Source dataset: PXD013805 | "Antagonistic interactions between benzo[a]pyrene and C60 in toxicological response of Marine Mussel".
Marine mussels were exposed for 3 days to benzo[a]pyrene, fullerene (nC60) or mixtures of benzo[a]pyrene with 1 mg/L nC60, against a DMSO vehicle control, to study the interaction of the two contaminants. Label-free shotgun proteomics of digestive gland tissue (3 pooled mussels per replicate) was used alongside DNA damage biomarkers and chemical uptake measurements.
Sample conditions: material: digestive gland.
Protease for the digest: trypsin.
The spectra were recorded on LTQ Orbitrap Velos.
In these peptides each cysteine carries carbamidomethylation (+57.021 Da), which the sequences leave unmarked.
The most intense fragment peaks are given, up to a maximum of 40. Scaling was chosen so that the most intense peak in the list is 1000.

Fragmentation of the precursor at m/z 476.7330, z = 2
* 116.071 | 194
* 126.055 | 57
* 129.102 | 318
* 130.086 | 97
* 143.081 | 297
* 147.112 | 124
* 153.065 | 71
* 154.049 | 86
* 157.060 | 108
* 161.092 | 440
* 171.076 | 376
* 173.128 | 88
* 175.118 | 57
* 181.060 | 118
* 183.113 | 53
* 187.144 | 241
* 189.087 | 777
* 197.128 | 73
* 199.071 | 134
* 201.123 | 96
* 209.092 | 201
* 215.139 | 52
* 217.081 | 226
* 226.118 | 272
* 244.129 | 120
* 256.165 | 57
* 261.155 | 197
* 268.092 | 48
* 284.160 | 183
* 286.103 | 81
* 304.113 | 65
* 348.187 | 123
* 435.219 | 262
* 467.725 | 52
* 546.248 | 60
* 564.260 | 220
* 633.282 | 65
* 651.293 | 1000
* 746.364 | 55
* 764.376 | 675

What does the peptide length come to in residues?
9 amino acid residues.

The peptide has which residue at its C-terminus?
Lysine, i.e. K.

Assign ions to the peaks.
147.112: y1; 261.155: y2; 348.187: y3; 435.219: y4; 564.260: y5; 651.293: y6; 764.376: y7; 189.087: b2; 129.102: y1-H2O; 130.086: y1-NH3; 244.129: y2-NH3; 546.248: y5-H2O; 633.282: y6-H2O; 746.364: y7-H2O; 171.076: b2-H2O; 284.160: b3-H2O; 161.092: a2; 467.725: p-H2O^2; 173.128: int LS-CO; 183.113: int LS-H2O; 187.144: int TL-CO; 197.128: int TL-H2O; 199.071: int SE-H2O; 201.123: int LS; 215.139: int TL; 217.081: int SE; 286.103: int SES-H2O; 304.113: int SES

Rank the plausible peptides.
STLSESSNK (0.99)

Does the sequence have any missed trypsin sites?
There are none.

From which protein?
Uncharacterized protein (MGAL_10B077567, A0A8B6HIW0), residues 468 to 476.

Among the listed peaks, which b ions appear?
b2.

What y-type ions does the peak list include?
y1, y2, y3, y4, y5, y6 and y7.